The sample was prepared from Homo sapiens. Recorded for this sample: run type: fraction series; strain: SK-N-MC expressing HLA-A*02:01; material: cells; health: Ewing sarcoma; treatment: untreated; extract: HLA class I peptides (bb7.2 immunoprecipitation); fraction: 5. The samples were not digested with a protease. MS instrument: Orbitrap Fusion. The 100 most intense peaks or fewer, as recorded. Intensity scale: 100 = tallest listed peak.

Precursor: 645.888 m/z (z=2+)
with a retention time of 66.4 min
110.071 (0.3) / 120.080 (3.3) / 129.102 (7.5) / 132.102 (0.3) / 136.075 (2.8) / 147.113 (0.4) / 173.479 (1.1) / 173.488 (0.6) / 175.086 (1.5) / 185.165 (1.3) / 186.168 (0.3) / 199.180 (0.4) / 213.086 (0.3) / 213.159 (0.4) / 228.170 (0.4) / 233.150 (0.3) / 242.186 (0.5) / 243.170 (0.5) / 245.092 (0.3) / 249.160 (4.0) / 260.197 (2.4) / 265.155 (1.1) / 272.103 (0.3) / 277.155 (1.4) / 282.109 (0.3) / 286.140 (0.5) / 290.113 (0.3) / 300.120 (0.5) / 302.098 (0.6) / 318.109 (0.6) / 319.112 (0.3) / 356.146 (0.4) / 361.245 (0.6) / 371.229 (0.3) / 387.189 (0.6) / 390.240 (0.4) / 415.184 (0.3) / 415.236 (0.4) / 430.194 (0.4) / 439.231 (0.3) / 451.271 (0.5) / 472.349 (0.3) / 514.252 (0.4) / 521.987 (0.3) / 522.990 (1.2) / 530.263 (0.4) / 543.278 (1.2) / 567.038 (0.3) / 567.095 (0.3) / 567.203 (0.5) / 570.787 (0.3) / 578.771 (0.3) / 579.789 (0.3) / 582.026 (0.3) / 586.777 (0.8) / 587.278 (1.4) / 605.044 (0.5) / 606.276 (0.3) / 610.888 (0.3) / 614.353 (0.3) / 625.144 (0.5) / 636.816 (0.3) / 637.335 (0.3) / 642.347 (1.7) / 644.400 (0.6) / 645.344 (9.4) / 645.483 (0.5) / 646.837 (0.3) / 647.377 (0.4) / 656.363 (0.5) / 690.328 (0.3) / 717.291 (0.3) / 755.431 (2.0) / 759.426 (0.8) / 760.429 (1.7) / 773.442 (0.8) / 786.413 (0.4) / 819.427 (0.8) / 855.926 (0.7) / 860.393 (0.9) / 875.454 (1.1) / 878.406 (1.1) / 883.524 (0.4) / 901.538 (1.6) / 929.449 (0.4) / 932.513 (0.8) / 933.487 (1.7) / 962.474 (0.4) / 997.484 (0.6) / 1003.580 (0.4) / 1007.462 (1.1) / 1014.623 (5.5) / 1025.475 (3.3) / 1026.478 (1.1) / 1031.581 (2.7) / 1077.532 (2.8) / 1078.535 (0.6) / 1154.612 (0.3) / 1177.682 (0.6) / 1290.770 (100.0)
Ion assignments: 132.102 -> y1 +I, 260.197 -> y2 +K, 472.349 -> y4 +LV, 773.442 -> y7 +EGD, 901.538 -> y8 +K, 451.271 -> y8++, 1014.623 -> y9 +L, 277.155 -> b2 +YI, 390.240 -> b3 +L, 819.427 -> b7, 932.513 -> b8 +L, 1031.581 -> b9 +V, 242.186 -> y2-H2O, 243.170 -> y2-NH3, 755.431 -> y7-H2O, 883.524 -> y8-H2O, 249.160 -> a2, 1003.580 -> a9, 1290.770 -> precursor, 136.075 -> Imm-Y
What it could be:
1) YILKEGDLVKI (90%)
Modifications: none; Explained intensity: 65%; Cleavages seen: 7 of 10; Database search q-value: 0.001; Source protein: Proliferation-associated protein 2G4 (PA2G4, Q9UQ80); Species: Homo sapiens; Neutral mass: 1289.761 Da